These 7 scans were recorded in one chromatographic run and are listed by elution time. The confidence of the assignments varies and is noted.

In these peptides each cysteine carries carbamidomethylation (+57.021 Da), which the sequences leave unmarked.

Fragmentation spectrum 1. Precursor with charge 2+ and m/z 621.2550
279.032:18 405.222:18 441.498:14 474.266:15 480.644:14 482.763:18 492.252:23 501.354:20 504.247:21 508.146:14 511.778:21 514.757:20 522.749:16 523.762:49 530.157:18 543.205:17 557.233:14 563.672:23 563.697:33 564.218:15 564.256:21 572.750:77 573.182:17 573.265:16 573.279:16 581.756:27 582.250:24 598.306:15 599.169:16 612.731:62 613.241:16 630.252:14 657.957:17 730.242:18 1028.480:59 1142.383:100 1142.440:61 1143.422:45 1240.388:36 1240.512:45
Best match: none found

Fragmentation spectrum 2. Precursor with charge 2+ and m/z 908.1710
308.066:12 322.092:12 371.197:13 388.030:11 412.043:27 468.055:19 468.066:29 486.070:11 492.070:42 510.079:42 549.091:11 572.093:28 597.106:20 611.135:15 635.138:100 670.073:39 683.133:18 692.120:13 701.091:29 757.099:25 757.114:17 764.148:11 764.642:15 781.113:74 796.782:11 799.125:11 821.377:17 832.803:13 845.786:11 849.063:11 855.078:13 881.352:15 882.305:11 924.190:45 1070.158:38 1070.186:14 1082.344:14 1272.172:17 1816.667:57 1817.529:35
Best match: no peptide assigned

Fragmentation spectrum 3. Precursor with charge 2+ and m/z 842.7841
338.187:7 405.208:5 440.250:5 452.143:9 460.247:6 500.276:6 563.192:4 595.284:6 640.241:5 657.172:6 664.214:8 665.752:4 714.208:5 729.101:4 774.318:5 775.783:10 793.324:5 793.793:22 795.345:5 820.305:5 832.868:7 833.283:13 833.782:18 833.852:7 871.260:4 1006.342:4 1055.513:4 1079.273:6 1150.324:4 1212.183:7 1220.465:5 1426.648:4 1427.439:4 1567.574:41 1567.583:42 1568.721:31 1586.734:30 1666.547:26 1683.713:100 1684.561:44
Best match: no reliable match

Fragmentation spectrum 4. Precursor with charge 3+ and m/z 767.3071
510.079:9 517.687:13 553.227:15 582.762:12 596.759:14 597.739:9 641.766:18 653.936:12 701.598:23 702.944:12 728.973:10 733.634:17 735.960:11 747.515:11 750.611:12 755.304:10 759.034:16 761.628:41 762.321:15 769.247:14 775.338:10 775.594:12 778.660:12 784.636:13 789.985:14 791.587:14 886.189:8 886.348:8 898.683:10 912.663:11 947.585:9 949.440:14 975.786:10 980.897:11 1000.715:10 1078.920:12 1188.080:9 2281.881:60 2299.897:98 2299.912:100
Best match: unidentified

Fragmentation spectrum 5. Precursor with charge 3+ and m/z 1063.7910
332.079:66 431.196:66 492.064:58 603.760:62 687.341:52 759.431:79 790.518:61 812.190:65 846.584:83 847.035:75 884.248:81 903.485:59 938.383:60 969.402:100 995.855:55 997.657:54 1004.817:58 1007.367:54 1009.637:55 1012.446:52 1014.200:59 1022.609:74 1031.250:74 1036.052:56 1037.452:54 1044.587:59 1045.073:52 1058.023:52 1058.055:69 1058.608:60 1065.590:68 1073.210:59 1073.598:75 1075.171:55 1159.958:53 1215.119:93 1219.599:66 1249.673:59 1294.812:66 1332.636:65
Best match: unidentified

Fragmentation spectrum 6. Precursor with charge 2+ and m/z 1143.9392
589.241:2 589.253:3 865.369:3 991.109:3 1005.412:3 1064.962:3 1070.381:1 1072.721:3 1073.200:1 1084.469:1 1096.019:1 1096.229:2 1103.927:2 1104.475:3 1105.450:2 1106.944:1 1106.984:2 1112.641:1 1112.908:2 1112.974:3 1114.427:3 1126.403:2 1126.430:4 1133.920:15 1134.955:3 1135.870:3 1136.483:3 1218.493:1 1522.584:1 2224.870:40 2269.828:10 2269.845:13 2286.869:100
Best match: not identified

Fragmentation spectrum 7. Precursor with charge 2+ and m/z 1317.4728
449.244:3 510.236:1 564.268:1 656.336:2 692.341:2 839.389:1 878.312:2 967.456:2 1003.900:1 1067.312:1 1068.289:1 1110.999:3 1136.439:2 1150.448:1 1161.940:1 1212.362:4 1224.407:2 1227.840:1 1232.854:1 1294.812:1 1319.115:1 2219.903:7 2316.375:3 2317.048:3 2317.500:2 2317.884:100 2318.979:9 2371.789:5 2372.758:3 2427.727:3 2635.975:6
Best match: not identified

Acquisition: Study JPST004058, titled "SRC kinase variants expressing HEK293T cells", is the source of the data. Species of origin: Homo sapiens. Sample conditions: strain: HEK293T; material: cell lysate; extract: TiO2 phosphopeptide enrichment. Peptides were generated by digestion with trypsin.